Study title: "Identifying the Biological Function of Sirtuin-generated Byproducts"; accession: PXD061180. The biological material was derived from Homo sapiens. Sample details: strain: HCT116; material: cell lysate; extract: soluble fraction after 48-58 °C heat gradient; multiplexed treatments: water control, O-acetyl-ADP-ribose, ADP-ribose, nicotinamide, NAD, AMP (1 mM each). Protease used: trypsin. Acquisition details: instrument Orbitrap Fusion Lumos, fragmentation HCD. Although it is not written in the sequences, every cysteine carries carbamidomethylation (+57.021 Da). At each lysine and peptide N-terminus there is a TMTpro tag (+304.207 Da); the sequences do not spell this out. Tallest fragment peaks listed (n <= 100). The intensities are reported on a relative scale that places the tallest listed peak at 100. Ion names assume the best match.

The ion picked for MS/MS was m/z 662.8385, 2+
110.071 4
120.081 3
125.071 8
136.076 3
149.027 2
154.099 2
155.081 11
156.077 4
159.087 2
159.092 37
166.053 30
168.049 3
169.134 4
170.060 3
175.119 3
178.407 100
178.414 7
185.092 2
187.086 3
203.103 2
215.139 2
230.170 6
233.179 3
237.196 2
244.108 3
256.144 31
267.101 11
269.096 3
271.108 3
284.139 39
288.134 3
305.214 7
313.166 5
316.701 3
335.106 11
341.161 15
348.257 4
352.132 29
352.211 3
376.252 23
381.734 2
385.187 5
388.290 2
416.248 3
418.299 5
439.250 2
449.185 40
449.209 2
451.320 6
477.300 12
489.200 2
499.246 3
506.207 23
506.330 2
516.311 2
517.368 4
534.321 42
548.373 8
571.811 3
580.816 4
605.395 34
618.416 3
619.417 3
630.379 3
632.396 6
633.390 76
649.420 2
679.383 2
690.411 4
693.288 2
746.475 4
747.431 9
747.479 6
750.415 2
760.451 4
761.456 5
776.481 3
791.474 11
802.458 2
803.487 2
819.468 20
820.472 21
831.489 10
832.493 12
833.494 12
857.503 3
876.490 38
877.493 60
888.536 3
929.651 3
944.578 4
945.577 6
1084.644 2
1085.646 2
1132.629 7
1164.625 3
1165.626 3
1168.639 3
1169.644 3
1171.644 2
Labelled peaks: 159.092 W immonium, 166.053 y1, 288.134 y2-CH4SO, 305.214 cleaved tag, 341.161 internal WGP, 348.257 a1, 352.132 y2, 376.252 b1, 385.187 y3-CH4SO, 449.185 y3, 477.300 b2, 506.207 y4, 506.330 a3, 516.311 b3-H2O, 534.321 b3, 605.395 a4, 633.390 b4, 791.474 a5, 819.468 b5, 820.472 b5 isotope, 876.490 b6
Interpretation: ATGVWGPWM[+15.9949]
Confidence: 99%
Precursor mass error: +1.4 ppm | Share of listed intensity explained: 47% | Bond coverage: 8 of 8 | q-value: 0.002 | Neutral mass: 1323.662 Da